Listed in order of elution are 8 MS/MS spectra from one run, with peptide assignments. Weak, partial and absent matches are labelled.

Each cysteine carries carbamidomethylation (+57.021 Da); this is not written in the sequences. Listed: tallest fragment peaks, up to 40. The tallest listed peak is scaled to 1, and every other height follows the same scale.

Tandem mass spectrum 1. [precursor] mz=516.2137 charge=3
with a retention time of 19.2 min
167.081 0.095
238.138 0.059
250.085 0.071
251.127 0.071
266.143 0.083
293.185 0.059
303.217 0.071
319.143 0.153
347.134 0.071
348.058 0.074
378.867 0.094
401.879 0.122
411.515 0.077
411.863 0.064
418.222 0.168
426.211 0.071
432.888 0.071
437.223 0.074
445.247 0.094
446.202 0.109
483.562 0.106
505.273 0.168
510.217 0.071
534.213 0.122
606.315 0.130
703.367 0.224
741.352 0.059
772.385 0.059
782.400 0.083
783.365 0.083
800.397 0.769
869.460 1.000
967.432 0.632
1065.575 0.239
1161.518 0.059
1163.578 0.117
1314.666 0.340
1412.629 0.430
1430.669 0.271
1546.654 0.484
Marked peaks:
y2 +RK: 303.217
y4 +SD: 505.273
y5 +T: 606.315
y6 +P: 703.367
y8 +PS[Phospho]: 967.432
y7-98: 772.385
y8-98: 869.460
y10-98: 1065.575
precursor-18(3+): 510.217
Best candidate: ESS[Phospho]PVPS[Phospho]PTSDRK - 0.75 / ES[Phospho]SPVPS[Phospho]PTSDRK - 0.20
The fragments leave the site open.
Precursor neutral mass: 1545.619 Da

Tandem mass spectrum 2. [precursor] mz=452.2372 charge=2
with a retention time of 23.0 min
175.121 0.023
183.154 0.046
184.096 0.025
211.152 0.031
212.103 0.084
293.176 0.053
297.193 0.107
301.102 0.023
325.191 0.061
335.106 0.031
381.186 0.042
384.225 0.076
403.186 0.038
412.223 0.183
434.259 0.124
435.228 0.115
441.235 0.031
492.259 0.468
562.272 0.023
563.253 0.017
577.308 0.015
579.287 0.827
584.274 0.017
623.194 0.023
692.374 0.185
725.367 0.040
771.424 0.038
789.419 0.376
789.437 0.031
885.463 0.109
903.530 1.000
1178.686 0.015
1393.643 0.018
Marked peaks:
y1 +R: 175.121
y3 +PY: 435.228
y4 +G: 492.259
y5 +S: 579.287
y6 +L: 692.374
y7 +P: 789.419
b3 +GGP: 212.103
b4 +L: 325.191
b5 +S: 412.223
y5-17: 562.272
y7-18: 771.424
a4: 297.193
a5: 384.225
Best candidate: GGPLSGPYR - 0.99
Intensity explained: 60%; Bonds covered: 6 of 8; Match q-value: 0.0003; Precursor neutral mass: 902.460 Da

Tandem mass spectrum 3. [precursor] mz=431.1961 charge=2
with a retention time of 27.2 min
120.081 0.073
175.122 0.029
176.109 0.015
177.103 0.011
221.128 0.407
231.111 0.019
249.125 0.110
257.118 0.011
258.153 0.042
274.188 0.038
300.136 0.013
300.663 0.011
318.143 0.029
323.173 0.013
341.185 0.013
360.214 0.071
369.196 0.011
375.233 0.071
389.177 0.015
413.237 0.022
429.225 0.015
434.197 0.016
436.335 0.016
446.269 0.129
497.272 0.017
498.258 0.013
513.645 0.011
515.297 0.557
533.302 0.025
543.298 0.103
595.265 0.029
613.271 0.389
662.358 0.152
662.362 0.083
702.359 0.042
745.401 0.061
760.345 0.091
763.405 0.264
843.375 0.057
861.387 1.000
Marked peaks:
y1 +R: 175.122
y2 +V: 274.188
y3 +T: 375.233
y4 +A: 446.269
y5 +S[Phospho]: 613.271
y6 +F: 760.345
b2 +TF: 249.125
y5-98: 515.297
y5-18: 595.265
y5-98(2+): 258.153
y6-98: 662.362
b2-18: 231.111
b3-98: 318.143
b4-98: 389.177
a2: 221.128
precursor: 861.387
Imm-F: 120.081
Best candidate: TFS[Phospho]ATVR - 0.98
Intensity explained: 76%; Bonds covered: 6 of 6; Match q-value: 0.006; Precursor neutral mass: 860.378 Da

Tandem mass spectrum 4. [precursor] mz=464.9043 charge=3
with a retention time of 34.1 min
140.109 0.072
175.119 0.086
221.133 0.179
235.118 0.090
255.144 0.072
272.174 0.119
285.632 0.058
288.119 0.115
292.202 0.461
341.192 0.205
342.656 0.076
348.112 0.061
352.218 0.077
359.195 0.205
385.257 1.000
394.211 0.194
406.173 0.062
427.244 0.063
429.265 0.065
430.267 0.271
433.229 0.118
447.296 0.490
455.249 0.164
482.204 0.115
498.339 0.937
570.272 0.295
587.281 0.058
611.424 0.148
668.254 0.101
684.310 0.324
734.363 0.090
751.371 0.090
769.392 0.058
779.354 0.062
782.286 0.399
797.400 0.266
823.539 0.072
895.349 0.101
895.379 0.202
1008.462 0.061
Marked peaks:
y1 +R: 175.119
y2 +P: 272.174
y3 +L: 385.257
y4 +I: 498.339
y5 +L: 611.424
b7: 782.286
b8 +L: 895.379
b9 +I: 1008.462
y2-17: 255.144
b6-98: 570.272
b6-98(2+): 285.632
b7-98: 684.310
b7-98(2+): 342.656
b8-98: 797.400
Best candidate: RSAS[Phospho]ADNLILPR - 0.70 / RS[Phospho]ASADNLILPR - 0.30
The fragments leave the site open.
Precursor neutral mass: 1391.691 Da

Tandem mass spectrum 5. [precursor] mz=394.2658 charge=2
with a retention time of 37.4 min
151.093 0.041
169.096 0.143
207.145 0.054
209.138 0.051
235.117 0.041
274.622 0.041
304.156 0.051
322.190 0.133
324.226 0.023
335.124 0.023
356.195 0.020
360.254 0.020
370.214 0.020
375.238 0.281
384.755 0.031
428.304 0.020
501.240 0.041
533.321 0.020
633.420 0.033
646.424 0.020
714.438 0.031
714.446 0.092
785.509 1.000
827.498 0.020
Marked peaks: none
Best candidate: no peptide assigned
Precursor neutral mass: 786.517 Da

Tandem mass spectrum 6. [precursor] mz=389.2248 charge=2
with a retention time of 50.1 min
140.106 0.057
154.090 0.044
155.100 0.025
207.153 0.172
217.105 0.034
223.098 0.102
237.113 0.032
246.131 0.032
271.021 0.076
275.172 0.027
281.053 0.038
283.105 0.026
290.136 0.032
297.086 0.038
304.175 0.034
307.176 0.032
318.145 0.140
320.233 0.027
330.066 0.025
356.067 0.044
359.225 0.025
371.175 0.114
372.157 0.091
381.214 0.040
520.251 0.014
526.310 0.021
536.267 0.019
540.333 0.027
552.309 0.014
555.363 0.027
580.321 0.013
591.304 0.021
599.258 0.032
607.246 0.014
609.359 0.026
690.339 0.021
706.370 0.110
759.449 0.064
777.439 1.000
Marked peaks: none
Best candidate: unassigned
Precursor neutral mass: 776.435 Da

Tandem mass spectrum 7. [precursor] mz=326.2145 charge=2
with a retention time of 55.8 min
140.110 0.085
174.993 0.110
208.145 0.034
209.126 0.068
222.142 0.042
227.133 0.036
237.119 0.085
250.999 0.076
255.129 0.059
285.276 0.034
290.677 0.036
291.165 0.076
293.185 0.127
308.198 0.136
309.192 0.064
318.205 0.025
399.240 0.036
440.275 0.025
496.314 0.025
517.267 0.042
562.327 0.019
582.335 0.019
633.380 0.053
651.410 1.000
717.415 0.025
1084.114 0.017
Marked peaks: none
Best candidate: unassigned
Precursor neutral mass: 650.414 Da

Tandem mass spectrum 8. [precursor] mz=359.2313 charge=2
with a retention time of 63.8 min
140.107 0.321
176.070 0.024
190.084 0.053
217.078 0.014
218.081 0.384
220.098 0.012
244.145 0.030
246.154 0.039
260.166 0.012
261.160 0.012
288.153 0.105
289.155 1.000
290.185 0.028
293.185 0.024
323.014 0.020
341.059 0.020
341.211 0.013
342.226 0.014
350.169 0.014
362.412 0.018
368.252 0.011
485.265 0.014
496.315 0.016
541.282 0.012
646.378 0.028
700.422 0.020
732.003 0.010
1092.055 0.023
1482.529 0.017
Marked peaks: none
Best candidate: no reliable match
Precursor neutral mass: 716.448 Da

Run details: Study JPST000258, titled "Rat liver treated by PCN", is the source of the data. Sample species: Rattus rattus. Rats received repeated oral doses of the PXR agonist pregnenolone 16alpha-carbonitrile (PCN) for 7 days, and liver was analysed by transcriptomics, proteomics, phosphoproteomics and metabolomics to understand PXR roles in non-genotoxic signalling and energy homeostasis. Homogenate supernatant, membrane and cytosolic fractions were analysed. The sample: material: liver. The peptides come from proteins digested with trypsin. Spectrometer: TripleTOF 5600.